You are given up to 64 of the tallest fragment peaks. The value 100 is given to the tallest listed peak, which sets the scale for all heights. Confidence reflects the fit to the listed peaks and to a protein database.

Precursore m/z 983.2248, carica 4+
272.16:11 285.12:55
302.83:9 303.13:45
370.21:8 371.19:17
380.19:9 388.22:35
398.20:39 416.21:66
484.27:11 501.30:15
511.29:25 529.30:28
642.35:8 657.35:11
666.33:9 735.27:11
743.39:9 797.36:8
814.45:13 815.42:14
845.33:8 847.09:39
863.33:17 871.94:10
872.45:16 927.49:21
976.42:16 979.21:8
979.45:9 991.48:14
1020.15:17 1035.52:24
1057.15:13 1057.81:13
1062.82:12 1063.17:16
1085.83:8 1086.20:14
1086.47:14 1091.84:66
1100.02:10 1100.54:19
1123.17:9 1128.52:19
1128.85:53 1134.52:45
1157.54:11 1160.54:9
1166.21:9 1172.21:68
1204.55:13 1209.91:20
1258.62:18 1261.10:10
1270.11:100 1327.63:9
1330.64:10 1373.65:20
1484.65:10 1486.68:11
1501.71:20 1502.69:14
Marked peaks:
m/z 642.35: y6
m/z 743.39: y7
m/z 814.45: y8
m/z 1258.62: y12
m/z 1373.65: y13
m/z 1501.71: y14
m/z 815.42: y15++
m/z 871.94: y16++
m/z 1035.52: y19++
m/z 1100.02: y20++
m/z 1157.54: y21++
m/z 1270.11: y23++
m/z 847.09: y23+++
m/z 1327.63: y24++
m/z 1020.15: y28+++
m/z 1062.82: y29+++
m/z 1091.84: y30+++
m/z 1134.52: y31+++
m/z 1172.21: y32+++
m/z 1209.91: y33+++
m/z 303.13: b4
m/z 416.21: b5
m/z 529.30: b6
m/z 657.35: b7
m/z 872.45: b9
m/z 979.45: b19++
m/z 1063.17: b30+++
m/z 1484.65: y14-NH3
m/z 1261.10: y23-H2O++
m/z 285.12: b4-H2O
m/z 398.20: b5-H2O
m/z 511.29: b6-H2O
m/z 388.22: a5
m/z 501.30: a6
m/z 272.16: internal SAL
Sequence: SGSALLQSQSSTEDPKDEPTELKQDSEDLATHSSALK - secure
PTMs: none; Molecular formula: C162H265N45O68; Precursor error: +1.0 ppm; Explained intensity: 70%; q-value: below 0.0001; Protein: E3 ubiquitin-protein ligase BRE1A (Rnf20, Q5DTM8); Protein positions: 515-551; Order taken from the database: S1-A4, S10-E13, P15-K16, T20-E21, S26-L29, H32-K37

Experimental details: The sample was prepared from Mus musculus. Conditions of this sample: strain: NRAS-mutated mouse melanoma cells; material: cultured melanoma cells; medium: HAM F-12 with 10% fetal bovine serum; extract: anti-ARAF immunoprecipitation, on-bead tryptic digest. Digestion enzyme: trypsin. Tandem mass spectra were obtained on Q Exactive HF-X by means of HCD fragmentation.